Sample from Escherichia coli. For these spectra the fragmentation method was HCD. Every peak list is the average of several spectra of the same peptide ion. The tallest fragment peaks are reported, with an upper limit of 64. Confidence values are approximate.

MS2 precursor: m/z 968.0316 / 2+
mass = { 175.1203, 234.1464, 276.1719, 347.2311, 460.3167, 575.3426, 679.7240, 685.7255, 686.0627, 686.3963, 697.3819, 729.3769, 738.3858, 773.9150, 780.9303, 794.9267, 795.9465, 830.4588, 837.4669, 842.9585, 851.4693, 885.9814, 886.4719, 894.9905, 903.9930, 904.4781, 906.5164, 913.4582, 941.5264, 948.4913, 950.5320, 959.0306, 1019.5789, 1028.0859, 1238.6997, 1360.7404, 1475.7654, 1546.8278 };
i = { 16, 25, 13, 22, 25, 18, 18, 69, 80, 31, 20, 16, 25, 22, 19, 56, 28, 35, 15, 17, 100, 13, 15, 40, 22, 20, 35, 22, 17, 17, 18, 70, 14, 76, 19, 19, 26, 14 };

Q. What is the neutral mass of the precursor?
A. Using (m/z − 1.00728) × 2, the mass is 1934.049 Da.

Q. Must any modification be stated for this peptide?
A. Modifications to report: none.

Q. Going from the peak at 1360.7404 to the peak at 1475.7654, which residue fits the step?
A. The interval measures 115.0250 and matches aspartate (D), residue mass 115.0269.

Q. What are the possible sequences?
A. FKLGGGHGGHNGLKDIISK
Estimated confidence: confident, 99%
Not ruled out: none in contention

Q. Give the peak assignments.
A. 234.1464 [y2+], 276.1719 [b2+], 347.2311 [y3+], 460.3167 [y4+], 575.3426 [y5+], 697.3819 [b7+], 729.3769 [b15-H2O++], 738.3858 [b15++], 773.9150 [y16++], 794.9267 [b16++], 830.4588 [y17++], 842.9585 [b17-NH3++], 851.4693 [b17++], 885.9814 [b18-H2O++], 886.4719 [b18-NH3++], 894.9905 [b18++], 948.4913 [b10+], 959.0306 [p-H2O++], 1238.6997 [y12+], 1360.7404 [b14+], 1475.7654 [b15+], 1546.8278 [y16+]

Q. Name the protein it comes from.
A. Peptidyl-tRNA hydrolase (pth, P0A7D1), residues 105 to 123.

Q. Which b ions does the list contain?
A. b2, b7, b10, b14, b15, b16, b17 and b18.